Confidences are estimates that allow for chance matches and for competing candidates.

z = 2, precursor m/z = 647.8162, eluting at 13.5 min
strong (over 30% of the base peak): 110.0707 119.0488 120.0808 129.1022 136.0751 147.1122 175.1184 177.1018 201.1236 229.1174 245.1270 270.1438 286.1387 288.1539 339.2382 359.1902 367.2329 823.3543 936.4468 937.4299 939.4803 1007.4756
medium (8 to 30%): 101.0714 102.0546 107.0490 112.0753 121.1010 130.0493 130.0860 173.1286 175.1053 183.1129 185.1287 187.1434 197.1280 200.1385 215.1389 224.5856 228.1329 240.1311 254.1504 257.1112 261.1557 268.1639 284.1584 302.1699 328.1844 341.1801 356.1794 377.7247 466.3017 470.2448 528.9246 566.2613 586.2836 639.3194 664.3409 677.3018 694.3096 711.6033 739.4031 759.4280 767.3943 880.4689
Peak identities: 175.1184 is y1+ | 566.2613 is y4+ | 694.3096 is y5+ | 823.3543 is y6+ | 936.4468 is y7+ | 1007.4756 is y8+ | 288.1539 is b3+ | 359.1902 is b4+ | 270.1438 is b3-H2O+ | 341.1801 is b4-H2O+ | 101.0714 is imm. Q | 102.0546 is imm. E | 120.0808 is imm. F
Proposed peptides:
- SSLAIEQFEDR [very high]
Modifications: none
Theoretical neutral mass: 1293.6201 Da
Error: -1.7 ppm
Intensity explained: 36%
Bond coverage: 6 of 10
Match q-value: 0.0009
Neutral mass: 1293.618 Da
Order taken from the database: S1-L3, F8-D10

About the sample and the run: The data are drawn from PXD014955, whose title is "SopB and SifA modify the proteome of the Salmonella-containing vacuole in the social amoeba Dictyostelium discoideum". Organisms in this study: Dictyostelium discoideum and Salmonella enterica subsp. enterica serovar Typhimurium str. 14028S. Sample conditions: fraction: gel slice 2. Enzyme: trypsin. Spectra were acquired by HCD fragmentation; the instrument was Q Exactive.